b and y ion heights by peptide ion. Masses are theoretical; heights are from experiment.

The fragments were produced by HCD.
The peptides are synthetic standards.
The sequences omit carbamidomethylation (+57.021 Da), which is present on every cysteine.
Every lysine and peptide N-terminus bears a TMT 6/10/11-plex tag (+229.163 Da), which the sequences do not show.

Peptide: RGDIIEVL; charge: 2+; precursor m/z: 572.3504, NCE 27
132.1019	70	y1+
231.1703	140	y2+
336.2055	50	b4++
360.2129	20	y3+
386.2713	10	b1+
392.7476	100	b5++
457.2689	919	b6++
506.8031	999	b7++
558.3197	60	b3+
671.4038	20	b4+
784.4879	40	b5+
913.5305	120	b6+
1012.5989	30	b7+

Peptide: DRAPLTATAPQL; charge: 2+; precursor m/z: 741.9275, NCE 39
132.1019	200	y1+
260.1605	250	y2+
345.1971	999	b1+
357.2133	649	y3+
442.2636	200	b6++
477.7821	430	b7++
501.2982	290	b2+
528.3060	599	b8++
563.8245	350	b9++
572.3354	130	b3+
676.3802	130	b11++
782.4722	140	b5+
954.5570	130	b7+
1055.6046	260	b8+
1126.6418	270	b9+

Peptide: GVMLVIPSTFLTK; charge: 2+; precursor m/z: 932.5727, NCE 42
287.1917	350	b1+
376.2757	340	y1+
386.2601	599	b2+
477.3234	290	y2+
517.3006	959	b3+
590.4075	140	y3+
630.3846	999	b4+
729.4531	609	b5+
737.4759	70	y4+
838.5236	40	y5+
842.5371	160	b6+
925.5556	40	y6+
1022.6083	220	y7+
1135.6924	40	y8+
1234.7609	10	y9+

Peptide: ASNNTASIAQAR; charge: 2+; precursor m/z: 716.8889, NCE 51
175.1190	999	y1+
246.1561	150	y2+
301.2073	490	b1+
374.2146	60	y3+
388.2393	310	b2+
445.2518	110	y4+
502.2823	500	b3+
558.3358	80	y5+
616.3252	539	b4+
645.3679	60	y6+
716.4050	50	y7+
717.3729	300	b5+
788.4100	220	b6+
875.4420	190	b7+

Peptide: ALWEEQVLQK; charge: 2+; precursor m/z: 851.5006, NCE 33
301.2073	819	b1+
376.2757	749	y1+
414.2914	999	b2+
504.3343	579	y2+
600.3707	440	b3+
617.4184	749	y3+
701.4006	70	y9++
716.4868	330	y4+
729.4133	529	b4+
844.5453	360	y5+
858.4559	410	b5+
973.5880	390	y6+
986.5145	460	b6+
1085.5829	490	b7+
1102.6306	390	y7+
1198.6670	260	b8+
1288.7098	350	y8+
1326.7255	120	b9+
1401.7939	220	y9+

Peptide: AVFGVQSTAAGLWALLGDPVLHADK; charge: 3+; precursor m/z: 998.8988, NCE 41
301.2073	320	b1+
350.2030	350	y4++
376.2757	979	y1+
400.2757	420	b2+
406.7450	90	y5++
456.2792	20	y6++
491.3027	480	y2+
504.8056	180	y7++
547.3442	320	b3+
562.3398	989	y3+
590.8298	20	y9++
604.3656	809	b4+
647.3718	40	y10++
699.3987	949	y4+
703.4340	999	b5+
812.4828	410	y5+
831.4926	639	b6+
911.5512	80	y6+
917.5248	20	y15++
918.5247	290	b7+
1008.6039	849	y7+
1019.5723	240	b8+
1090.6094	270	b9+
1123.6309	50	y8+
1161.6465	280	b10+
1180.6523	230	y9+
1218.6680	619	b11+
1293.7365	110	y10+
1331.7521	290	b12+
1406.8204	60	y11+
1477.8575	60	y12+
1517.8314	20	b13+
1588.8685	40	b14+

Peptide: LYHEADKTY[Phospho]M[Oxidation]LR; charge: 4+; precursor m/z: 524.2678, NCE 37
175.1190	260	y1+
288.2030	40	y2+
322.1919	500	b3++
343.2543	320	b1+
386.7132	310	b4++
422.2318	100	b5++
439.2519	60	b7+++
472.9344	40	b8+++
479.7452	140	b6++
506.3176	999	b2+
530.2513	30	y10+++
553.9443	60	b9+++
568.7905	50	y6++
602.9561	30	b10+++
626.3040	120	y7++
643.3765	210	b3+
661.8225	210	y8++
726.3438	100	y9++

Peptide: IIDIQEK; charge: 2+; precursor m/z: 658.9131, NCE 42
343.2543	669	b1+
376.2757	400	y1+
456.3383	200	b2+
505.3183	240	y2+
571.3653	999	b3+
633.3769	220	y3+
684.4493	150	b4+
746.4610	270	y4+
812.5079	120	b5+
861.4879	150	y5+
941.5505	50	b6+
974.5720	140	y6+

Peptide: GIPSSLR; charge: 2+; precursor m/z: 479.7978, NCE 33
175.1190	999	y1+
287.1917	170	b1+
288.2030	50	y2+
400.2757	809	b2+
497.3285	30	b3+
559.3198	529	y5+
584.3605	220	b4+
671.3926	699	b5+
672.4039	230	y6+
784.4766	330	b6+

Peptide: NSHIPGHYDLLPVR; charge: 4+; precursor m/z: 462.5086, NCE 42
175.1190	699	y1+
186.1237	70	y3++
274.1874	110	y2+
284.6557	380	b3++
341.1977	120	b4++
344.2131	420	b1+
371.2401	909	y3+
389.7241	20	b5++
417.5420	30	b9+++
418.2348	70	b6++
431.2452	859	b2+
484.3242	230	y4+
486.7643	50	b7++
506.7823	60	y8++
535.2931	20	y9++
568.3041	999	b3+
583.8195	20	y10++
597.4083	400	y5+
625.8094	80	b9++
681.3881	250	b4+
712.4352	240	y6+
835.4623	40	b6+
875.4985	240	y7+
1069.5789	30	y9+

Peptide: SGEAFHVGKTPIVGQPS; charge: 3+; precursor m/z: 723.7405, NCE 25
203.1026	999	y2+
429.7190	232	b6++
479.2532	139	b7++
487.2511	23	y5+
503.2663	23	b3+
507.7639	23	b8++
686.3929	116	b9++
697.3879	93	y7+
721.3718	93	b5+
736.9167	186	b10++
841.9852	139	b12++
858.4307	46	b6+
891.5193	139	b13++
920.0301	116	b14++
984.0594	674	b15++
1212.7150	46	y10+

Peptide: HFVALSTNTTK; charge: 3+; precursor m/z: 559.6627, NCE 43
184.1182	30	b1++
257.6524	270	b2++
307.1866	390	b3++
342.7052	390	b4++
367.2291	919	b1+
376.2757	599	y1+
477.3234	609	y2+
514.2975	999	b2+
578.3711	320	y3+
613.3660	599	b3+
684.4031	819	b4+
692.4140	200	y4+
793.4617	60	y5+
797.4871	120	b5+
880.4937	60	y6+
884.5192	30	b6+

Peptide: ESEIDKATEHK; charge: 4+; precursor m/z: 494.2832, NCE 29
257.1710	879	y2++
321.6923	160	y3++
359.2128	40	b1+
372.2161	70	y4++
376.2757	659	y1+
391.2448	430	y6+++
446.2448	50	b2+
467.2818	160	y8+++
513.3347	579	y2+
533.6191	190	b10+++
539.3067	70	y10+++
575.2874	509	b3+
580.8318	679	b6++
586.3636	120	y6++
616.3503	559	b7++
642.3773	210	y3+
643.8771	120	y7++
666.8742	320	b8++
688.3715	60	b4+
731.3955	999	b9++
743.4249	130	y4+
803.3984	270	b5+

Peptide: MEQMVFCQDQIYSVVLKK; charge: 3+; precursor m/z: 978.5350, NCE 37
361.2107	170	b1+
367.2704	50	y2++
376.2757	370	y1+
423.8125	80	y3++
490.2533	210	b2+
522.8809	90	y5++
566.3969	150	y6++
618.3119	400	b3+
647.9286	230	y7++
704.4706	80	y8++
733.5336	300	y2+
749.3524	629	b4+
768.4999	120	y9++
826.0134	60	y10++
846.6177	340	y3+
848.4208	999	b5+
890.0427	20	y11++
945.6861	340	y4+
970.0580	70	y12++
995.4892	539	b6+
1043.5922	30	y13++
1044.7545	140	y5+
1093.1263	20	y14++
1131.7865	290	y6+
1155.5198	140	b7+
1283.5784	50	b8+
1294.8499	260	y7+
1398.6053	110	b9+
1407.9340	40	y8+
1526.6639	30	b10+